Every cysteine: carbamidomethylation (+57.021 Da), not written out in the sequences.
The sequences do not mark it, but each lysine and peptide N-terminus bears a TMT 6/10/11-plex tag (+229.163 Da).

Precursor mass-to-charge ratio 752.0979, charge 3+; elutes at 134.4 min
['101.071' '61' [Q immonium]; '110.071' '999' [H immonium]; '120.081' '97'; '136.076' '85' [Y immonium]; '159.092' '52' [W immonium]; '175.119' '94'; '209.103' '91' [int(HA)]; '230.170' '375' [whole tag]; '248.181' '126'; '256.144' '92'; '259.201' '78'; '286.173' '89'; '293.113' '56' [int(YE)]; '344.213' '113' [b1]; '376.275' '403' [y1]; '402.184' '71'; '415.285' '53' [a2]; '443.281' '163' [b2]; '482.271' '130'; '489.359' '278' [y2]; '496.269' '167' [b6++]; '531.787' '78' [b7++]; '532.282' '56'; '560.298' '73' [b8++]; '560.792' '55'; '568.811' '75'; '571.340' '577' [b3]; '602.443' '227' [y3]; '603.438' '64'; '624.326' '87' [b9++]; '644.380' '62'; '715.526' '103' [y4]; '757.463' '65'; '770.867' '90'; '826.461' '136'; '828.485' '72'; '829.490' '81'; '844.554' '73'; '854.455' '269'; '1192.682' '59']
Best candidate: NVQPWHAGQYEILLK - confident
PTMs: only the fixed ones; Chemical formula: C100[13C]8H166N24[15N]2O26; Theoretical neutral mass: 2253.2676 Da; Precursor error: +1.9 ppm; Observed mass: 2253.272 Da; Stretches of unproven order: P4-H6, Y10-E11

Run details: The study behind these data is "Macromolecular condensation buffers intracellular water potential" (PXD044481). Sample species: Mus musculus. The proteins had been digested by trypsin. Fragment spectra were generated by HCD and measured on Q Exactive.